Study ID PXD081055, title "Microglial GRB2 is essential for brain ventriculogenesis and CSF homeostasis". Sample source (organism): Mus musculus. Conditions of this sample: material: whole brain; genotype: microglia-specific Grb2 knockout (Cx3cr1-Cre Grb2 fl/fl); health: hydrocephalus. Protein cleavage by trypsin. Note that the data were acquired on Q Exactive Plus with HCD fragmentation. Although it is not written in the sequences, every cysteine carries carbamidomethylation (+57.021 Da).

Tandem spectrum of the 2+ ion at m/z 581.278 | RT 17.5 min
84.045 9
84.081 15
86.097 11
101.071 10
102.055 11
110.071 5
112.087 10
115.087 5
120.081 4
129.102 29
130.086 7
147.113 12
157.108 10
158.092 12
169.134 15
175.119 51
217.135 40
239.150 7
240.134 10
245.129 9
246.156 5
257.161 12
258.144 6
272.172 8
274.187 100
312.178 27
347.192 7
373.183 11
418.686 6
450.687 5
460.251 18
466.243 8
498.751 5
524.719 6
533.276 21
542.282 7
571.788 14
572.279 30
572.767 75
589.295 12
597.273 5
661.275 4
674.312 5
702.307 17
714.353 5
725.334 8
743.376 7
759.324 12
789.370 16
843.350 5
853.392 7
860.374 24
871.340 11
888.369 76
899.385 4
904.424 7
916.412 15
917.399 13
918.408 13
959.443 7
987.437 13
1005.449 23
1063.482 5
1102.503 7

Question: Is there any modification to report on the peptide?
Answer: None.

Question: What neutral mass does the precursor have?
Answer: In daltons, 1160.541, from (m/z − 1.00728) × 2.

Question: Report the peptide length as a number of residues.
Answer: 10 residues.

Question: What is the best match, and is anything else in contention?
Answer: RSEAEEGEVR (secure)

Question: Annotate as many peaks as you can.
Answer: 175.119 y(1) | 274.187 y(2) | 460.251 y(4) | 589.295 y(5) | 789.370 y(7) | 918.408 y(8) | 1005.449 y(9) | 373.183 b(3) | 702.307 b(6) | 759.324 b(7) | 888.369 b(8) | 987.437 b(9) | 157.108 y(1)-H2O | 158.092 y(1)-NH3 | 257.161 y(2)-NH3 | 871.340 b(8)-NH3 | 674.312 a(6) | 860.374 a(8) | 959.443 a(9) | 572.767 prec-NH3++ | 84.045 imm. E-H2O | 102.055 imm. E | 112.087 imm. R-NH3

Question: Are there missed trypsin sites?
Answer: 1 found, after R1.

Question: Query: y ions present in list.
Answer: y1, y2, y4, y5, y7, y8 and y9.

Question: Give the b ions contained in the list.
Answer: b3, b6, b7, b8 and b9.

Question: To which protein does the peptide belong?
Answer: Band 4.1-like protein 1 (Epb41l1, Q9Z2H5), residues 465 to 474.